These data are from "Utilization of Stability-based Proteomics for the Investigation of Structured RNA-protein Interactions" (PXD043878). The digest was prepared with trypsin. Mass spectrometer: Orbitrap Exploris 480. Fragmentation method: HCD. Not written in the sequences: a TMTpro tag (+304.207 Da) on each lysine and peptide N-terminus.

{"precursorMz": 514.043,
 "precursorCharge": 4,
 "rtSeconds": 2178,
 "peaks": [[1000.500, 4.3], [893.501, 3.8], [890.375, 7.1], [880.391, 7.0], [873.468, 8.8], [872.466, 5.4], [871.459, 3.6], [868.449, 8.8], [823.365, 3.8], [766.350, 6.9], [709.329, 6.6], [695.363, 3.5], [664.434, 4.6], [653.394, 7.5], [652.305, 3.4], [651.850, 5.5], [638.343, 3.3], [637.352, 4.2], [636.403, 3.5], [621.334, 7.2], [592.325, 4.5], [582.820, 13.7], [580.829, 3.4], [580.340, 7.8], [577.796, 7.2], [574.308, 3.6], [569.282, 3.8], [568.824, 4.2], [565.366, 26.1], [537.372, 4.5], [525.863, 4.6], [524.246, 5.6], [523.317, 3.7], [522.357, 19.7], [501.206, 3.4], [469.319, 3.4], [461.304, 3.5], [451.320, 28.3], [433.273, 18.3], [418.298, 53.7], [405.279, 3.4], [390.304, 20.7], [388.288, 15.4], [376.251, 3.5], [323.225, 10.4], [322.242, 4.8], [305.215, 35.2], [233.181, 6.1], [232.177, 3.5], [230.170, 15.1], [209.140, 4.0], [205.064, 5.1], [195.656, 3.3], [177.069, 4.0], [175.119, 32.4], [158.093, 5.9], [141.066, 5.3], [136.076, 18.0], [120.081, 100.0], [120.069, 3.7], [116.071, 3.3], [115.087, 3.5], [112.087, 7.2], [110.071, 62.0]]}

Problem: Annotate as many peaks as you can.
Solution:
- 451.320: y1
- 522.357: y2
- 653.394: y3
- 523.317: y6^2
- 580.829: y7^2
- 638.343: y8^2
- 695.363: y9^2
- 418.298: b1
- 565.366: b2
- 664.434: b3
- 893.501: b5
- 582.820: b7^2
- 574.308: b7-NH3^2
- 390.304: a1
- 537.372: a2
- 501.206: internal-NDDR
- 110.071: H immonium
- 112.087: R-NH3 immonium
- 120.081: F immonium
- 305.215: tag ion

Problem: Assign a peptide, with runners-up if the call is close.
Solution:
- IFVNDDRHVMAK (very high)